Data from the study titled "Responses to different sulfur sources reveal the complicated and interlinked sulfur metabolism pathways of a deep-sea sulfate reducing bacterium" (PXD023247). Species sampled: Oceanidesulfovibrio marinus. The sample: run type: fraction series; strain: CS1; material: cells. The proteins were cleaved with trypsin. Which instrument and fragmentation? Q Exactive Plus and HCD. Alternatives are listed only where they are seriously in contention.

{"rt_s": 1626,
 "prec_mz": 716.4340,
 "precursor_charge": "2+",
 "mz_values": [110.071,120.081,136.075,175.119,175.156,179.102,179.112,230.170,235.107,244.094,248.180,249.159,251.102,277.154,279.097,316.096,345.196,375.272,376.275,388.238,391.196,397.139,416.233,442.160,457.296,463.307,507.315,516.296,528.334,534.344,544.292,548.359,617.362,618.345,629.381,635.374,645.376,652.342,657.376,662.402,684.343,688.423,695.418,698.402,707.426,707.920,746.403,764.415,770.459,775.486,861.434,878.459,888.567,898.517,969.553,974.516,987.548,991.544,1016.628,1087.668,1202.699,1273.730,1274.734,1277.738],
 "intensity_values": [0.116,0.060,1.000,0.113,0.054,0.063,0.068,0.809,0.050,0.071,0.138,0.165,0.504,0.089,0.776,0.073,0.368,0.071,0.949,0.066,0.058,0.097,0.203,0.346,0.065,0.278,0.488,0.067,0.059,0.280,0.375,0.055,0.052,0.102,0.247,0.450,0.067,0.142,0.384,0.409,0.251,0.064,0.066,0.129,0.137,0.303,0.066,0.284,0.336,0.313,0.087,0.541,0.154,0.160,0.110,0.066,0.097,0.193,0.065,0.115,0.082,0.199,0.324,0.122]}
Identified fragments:
tag ion 230.170
b1 345.196
y1 376.275
a2 388.238
b2 416.233
y2 463.307
a3 516.296
y3 534.344
b3 544.292
a4 629.381
y4-NH3 645.376
b4 657.376
y4 662.402
precursor-H2O²⁺ 707.426
precursor-NH3²⁺ 707.920
b5 770.459
y5 775.486
y6 888.567
b6 898.517
b7 969.553
y7 1016.628
y8 1087.668
First choice: [+229.1629]-DAQLIQASK[+229.1629]
Match probability: 0.99
Not ruled out: n/a
Modified residues: a TMT 6/10/11-plex tag on the N-terminus and a TMT 6/10/11-plex tag on K9
Formula: C57[13C]8H112N14[15N]2O19
Calculated monoisotopic mass: 1430.8499 Da
Error: +2.5 ppm
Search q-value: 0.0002
From protein: histidine kinase (DQK91_04870, A0A6P1ZM15)
Location: 369-377
Organism: Oceanidesulfovibrio marinus